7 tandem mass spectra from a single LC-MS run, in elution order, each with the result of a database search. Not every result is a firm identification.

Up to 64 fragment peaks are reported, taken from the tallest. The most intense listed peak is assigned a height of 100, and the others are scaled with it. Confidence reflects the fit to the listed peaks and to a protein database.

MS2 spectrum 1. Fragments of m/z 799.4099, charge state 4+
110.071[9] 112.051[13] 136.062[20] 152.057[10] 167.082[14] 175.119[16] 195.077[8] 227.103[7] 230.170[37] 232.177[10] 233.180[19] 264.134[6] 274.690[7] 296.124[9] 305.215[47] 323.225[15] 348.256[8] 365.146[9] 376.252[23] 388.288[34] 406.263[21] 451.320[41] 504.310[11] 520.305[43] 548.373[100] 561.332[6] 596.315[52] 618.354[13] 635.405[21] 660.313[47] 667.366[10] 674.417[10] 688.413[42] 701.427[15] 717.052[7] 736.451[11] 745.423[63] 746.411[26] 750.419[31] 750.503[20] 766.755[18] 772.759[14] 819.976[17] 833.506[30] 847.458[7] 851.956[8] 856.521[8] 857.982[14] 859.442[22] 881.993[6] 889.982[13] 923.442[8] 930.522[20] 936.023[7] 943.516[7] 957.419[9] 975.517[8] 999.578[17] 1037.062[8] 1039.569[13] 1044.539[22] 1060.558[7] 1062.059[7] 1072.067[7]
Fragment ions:
451.320 y(1) +K(tmtpro)
548.373 y(2) +P
274.690 y(2) 2+
635.405 y(3) +S
736.451 y(4) +T
833.506 y(5) +P
376.252 b(1) +(tmtpro)-A
504.310 b(2) +Q
561.332 b(3) +G
618.354 b(4) +G
746.411 b(5) +Q
847.458 b(6) +T
975.517 b(7) +Q
999.578 y(7)-H3PO4
1044.539 b(8)-H3PO4
348.256 a(1)
110.071 imm H
305.215 intact tag
Leading candidate: (tmtpro)-AQGGQTQS(ph)PTK(tmtpro)SHTPS(ph)PTSPK(tmtpro) - 65%; alternatively (tmtpro)-AQGGQTQSPTK(tmtpro)SHT(ph)PS(ph)PTSPK(tmtpro) - 15%; alternatively (tmtpro)-AQGGQTQSPTK(tmtpro)S(ph)HTPS(ph)PTSPK(tmtpro) - 5%; alternatively (tmtpro)-AQGGQTQS(ph)PTK(tmtpro)SHT(ph)PSPTSPK(tmtpro) - 5%
The peaks do not settle the modification site.
Organism: Homo sapiens

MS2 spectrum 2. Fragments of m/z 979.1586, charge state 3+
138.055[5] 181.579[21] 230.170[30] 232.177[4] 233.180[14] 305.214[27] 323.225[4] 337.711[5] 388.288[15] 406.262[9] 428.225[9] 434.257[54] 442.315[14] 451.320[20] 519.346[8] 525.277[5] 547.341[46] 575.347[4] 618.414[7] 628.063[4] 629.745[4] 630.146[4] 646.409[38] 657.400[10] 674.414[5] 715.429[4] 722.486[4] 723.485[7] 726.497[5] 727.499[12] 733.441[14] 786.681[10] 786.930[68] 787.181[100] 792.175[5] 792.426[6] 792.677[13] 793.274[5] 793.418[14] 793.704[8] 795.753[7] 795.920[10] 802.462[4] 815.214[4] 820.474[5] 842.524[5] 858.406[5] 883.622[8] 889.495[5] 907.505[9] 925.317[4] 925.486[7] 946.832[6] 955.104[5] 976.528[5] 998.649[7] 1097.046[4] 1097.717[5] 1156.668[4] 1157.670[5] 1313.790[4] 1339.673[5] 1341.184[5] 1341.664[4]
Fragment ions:
451.320 y(1) +K(tmtpro)
883.622 y(2) +K(tmtpro)
442.315 y(2) 2+
998.649 y(3) +D
1097.717 y(4) +V
1313.790 y(6) +SE
657.400 y(6) 2+
434.257 b(1) +(tmtpro)-E
547.341 b(2) +L
646.409 b(3) +V
733.441 b(4) +S
820.474 b(5) +S
907.505 b(6) +S
715.429 b(4)-H2O
802.462 b(5)-H2O
889.495 b(6)-H2O
976.528 b(7)-H2O
406.262 a(1)
519.346 a(2)
618.414 a(3)
305.214 intact tag
Leading candidate: (tmtpro)-ELVSSSSS(ph)GSDSDSEVDK(tmtpro)K(tmtpro) - 25%; alternatively (tmtpro)-ELVSSSS(ph)SGSDSDSEVDK(tmtpro)K(tmtpro) - 25%; alternatively (tmtpro)-ELVSSSSSGS(ph)DSDSEVDK(tmtpro)K(tmtpro) - 20%; alternatively (tmtpro)-ELVSSSSSGSDS(ph)DSEVDK(tmtpro)K(tmtpro) - 20%
The peaks do not settle the modification site.
Organism: Homo sapiens

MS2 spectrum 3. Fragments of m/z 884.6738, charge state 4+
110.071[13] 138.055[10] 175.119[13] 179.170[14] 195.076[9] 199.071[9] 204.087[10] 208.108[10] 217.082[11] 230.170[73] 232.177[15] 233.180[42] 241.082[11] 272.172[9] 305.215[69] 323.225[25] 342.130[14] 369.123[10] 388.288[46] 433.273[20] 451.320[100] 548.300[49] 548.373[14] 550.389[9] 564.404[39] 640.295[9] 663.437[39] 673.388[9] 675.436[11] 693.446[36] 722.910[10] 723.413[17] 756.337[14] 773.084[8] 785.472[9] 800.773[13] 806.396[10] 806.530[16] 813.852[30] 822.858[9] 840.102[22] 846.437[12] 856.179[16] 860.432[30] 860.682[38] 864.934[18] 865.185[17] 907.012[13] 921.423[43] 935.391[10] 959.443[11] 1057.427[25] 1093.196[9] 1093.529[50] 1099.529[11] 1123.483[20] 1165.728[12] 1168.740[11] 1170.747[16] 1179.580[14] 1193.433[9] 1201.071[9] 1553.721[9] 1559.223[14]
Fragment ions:
451.320 y(1) +K(tmtpro)
564.404 y(2) +L
693.446 y(3) +E
806.530 y(4) +I
663.437 y(6) 2+ +SK(tmtpro)
785.472 y(8) 2+ +ED
907.012 y(10) 2+ +NE
433.273 b(1) +(tmtpro)-Q
675.436 y(3)-H2O
305.215 intact tag
Leading candidate: (tmtpro)-QNGSNDSDRY(ph)SDNEEDSK(tmtpro)IELK(tmtpro) - 35%; alternatively (tmtpro)-QNGS(ph)NDSDRYSDNEEDSK(tmtpro)IELK(tmtpro) - 30%; alternatively (tmtpro)-QNGSNDS(ph)DRYSDNEEDSK(tmtpro)IELK(tmtpro) - 15%; alternatively (tmtpro)-QNGSNDSDRYS(ph)DNEEDSK(tmtpro)IELK(tmtpro) - 5%
The peaks do not settle the modification site.
Organism: Homo sapiens

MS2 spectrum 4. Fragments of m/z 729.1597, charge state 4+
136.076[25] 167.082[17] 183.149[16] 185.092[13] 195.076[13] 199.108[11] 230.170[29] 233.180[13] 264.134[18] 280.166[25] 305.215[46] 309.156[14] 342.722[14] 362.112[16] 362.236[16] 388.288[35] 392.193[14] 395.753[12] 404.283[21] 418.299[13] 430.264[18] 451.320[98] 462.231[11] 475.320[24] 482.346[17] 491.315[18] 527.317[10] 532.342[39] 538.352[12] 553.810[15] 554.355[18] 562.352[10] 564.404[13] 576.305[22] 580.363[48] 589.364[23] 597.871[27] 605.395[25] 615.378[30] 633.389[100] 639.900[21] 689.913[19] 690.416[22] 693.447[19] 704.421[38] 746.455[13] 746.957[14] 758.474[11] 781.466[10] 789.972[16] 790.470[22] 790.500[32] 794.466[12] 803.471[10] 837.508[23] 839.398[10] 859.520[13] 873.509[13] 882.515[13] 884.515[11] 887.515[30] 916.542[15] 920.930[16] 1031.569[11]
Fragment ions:
451.320 y(1) +K(tmtpro)
580.363 y(2) +E
693.447 y(3) +L
790.500 y(4) +P
395.753 y(4) 2+
576.305 y(7) 2+ +PPS(ph)
404.283 b(1) +(tmtpro)-V
491.315 b(2) +S
554.355 b(5) 2+ +PSK(tmtpro)
597.871 b(6) 2+ +S
689.913 b(8) 2+ +PS
746.455 b(9) 2+ +L
789.972 b(10) 2+ +S
562.352 y(2)-H2O
859.520 y(5)-H3PO4
430.264 y(5)-H3PO4 2+
527.317 y(7)-H3PO4 2+
362.112 PPS(ph) internal
704.421 SPSK(tmtpro) internal
305.215 intact tag
690.416 b(8) 2+ isotope
746.957 b(9) 2+ isotope
790.470 b(10) 2+ isotope
Leading candidate: (tmtpro)-VSPSK(tmtpro)SPSLSPSPPS(ph)PLEK(tmtpro) - 99%
Error: +0.5 ppm
Intensity explained: 42%
Backbone bonds with an ion: 12 of 18
Organism: Homo sapiens

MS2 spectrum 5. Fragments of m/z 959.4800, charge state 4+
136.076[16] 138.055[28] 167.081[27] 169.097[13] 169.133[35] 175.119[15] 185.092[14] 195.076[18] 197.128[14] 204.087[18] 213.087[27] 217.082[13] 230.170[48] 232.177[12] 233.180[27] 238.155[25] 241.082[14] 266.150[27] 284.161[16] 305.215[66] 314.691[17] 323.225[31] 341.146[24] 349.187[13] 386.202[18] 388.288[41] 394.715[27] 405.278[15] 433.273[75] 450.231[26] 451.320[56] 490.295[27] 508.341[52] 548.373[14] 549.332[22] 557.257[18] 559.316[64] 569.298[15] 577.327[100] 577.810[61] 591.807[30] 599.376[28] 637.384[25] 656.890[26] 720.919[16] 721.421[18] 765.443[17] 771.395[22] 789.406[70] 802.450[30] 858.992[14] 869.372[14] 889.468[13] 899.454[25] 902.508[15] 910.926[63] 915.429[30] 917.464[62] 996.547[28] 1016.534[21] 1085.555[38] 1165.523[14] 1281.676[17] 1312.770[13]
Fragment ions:
451.320 y(1) +K(tmtpro)
508.341 y(2) +G
637.384 y(3) +E
765.443 y(4) +Q
599.376 y(5) 2+ +K(tmtpro)
1312.770 y(6) +D
656.890 y(6) 2+
720.919 y(7) 2+ +Q
802.450 y(8) 2+ +Y
858.992 y(9) 2+ +L
902.508 y(10) 2+ +S
996.547 y(12) 2+ +ST
433.273 b(1) +(tmtpro)-Q
490.295 b(2) +G
577.327 b(3) +S
789.406 b(5) +PD
917.464 b(6) +Q
1016.534 b(7) +V
559.316 b(3)-H2O
771.395 b(5)-H2O
899.454 b(6)-H2O
1085.555 b(8)-H3PO4
1165.523 b(8)-H2O
1281.676 b(10)-H3PO4
405.278 a(1)
549.332 a(3)
889.468 a(6)
167.081 SP-H2O internal
169.133 PV-CO internal
185.092 SP internal
197.128 PV internal
213.087 PD internal
217.082 SE internal
266.150 PVS-H2O internal
284.161 PVS internal
341.146 PDQ internal
136.076 imm Y
305.215 intact tag
721.421 y(7) 2+ isotope
Leading candidate: (tmtpro)-QGSPDQVS(ph)PVSEM(ox)TSTSLYQDK(tmtpro)QEGK(tmtpro) - 95%
Error: +1.5 ppm
Intensity explained: 66%
Backbone bonds with an ion: 17 of 25
Organism: Homo sapiens

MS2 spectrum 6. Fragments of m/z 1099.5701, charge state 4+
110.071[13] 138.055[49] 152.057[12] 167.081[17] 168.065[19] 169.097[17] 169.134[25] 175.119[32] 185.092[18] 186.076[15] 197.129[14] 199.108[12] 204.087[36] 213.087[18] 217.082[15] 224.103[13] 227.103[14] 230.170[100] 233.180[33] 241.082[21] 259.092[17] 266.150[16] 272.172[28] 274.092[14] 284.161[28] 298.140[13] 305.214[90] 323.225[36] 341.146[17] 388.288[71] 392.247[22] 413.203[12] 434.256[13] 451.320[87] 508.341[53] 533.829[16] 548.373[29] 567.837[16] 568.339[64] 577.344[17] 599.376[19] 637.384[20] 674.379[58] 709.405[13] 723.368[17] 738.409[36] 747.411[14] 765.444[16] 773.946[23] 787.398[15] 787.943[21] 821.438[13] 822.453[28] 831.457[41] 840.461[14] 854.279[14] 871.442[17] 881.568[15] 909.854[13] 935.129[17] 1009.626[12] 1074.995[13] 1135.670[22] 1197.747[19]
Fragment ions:
451.320 y(1) +K(tmtpro)
508.341 y(2) +G
637.384 y(3) +E
765.444 y(4) +Q
1197.747 y(5) +K(tmtpro)
599.376 y(5) 2+
392.247 b(1) +(tmtpro)-S
881.568 b(3) +GK(tmtpro)
1009.626 b(4) +Q
533.829 b(5) 2+ +G
723.368 b(8) 2+ +S(ph)PD
787.398 b(9) 2+ +Q
1135.670 b(6)-H3PO4
568.339 b(6)-H3PO4 2+
674.379 b(8)-H3PO4 2+
738.409 b(9)-H3PO4 2+
787.943 b(10)-H3PO4 2+
831.457 b(11)-H3PO4 2+
871.442 b(11)-H2O 2+
266.150 VSP-H2O internal
284.161 VSP internal
341.146 PDQ internal
413.203 PVSE internal
305.214 intact tag
Leading candidate: (tmtpro)-SGK(tmtpro)QGS(ph)PDQVSPVSEMTSTSLYQDK(tmtpro)QEGK(tmtpro) - 99%
Error: +1.2 ppm
Intensity explained: 45%
Backbone bonds with an ion: 11 of 28
Organism: Homo sapiens

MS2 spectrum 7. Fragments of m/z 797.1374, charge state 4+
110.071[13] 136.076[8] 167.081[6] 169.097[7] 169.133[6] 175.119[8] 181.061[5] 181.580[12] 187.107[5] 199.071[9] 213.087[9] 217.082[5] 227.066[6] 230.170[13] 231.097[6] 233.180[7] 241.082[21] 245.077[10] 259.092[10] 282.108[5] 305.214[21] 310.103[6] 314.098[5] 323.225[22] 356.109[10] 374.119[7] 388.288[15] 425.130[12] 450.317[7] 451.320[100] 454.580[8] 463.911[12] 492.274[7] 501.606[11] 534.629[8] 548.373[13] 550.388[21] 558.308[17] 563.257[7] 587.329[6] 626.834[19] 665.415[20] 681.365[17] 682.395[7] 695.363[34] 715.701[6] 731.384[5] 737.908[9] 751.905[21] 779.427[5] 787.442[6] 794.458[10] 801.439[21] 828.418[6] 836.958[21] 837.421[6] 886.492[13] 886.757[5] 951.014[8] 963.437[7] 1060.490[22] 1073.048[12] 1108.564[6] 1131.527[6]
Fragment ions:
175.119 y(1) +R
963.437 y(9)
1060.490 y(10) +P
1131.527 y(11) +A
587.329 b(5)-H3PO4 2+
731.384 b(8)-H3PO4 2+
837.421 b(10)-H3PO4 2+
305.214 intact tag
Leading candidate: (tmtpro)-SK(tmtpro)S(ph)IS(ph)SSNPDLAVAPGSVDDEVSR - 30%; alternatively (tmtpro)-S(ph)K(tmtpro)S(ph)ISSSNPDLAVAPGSVDDEVSR - 20%; alternatively (tmtpro)-S(ph)K(tmtpro)SIS(ph)SSNPDLAVAPGSVDDEVSR - 20%; alternatively something unlisted - 30%
The peaks do not settle the modification site.

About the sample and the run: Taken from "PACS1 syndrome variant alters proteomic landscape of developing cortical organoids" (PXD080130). The sample is from Homo sapiens. Sample conditions: material: cortical organoids. Digested with trypsin. Note that the data were acquired on Orbitrap Fusion Lumos with HCD fragmentation.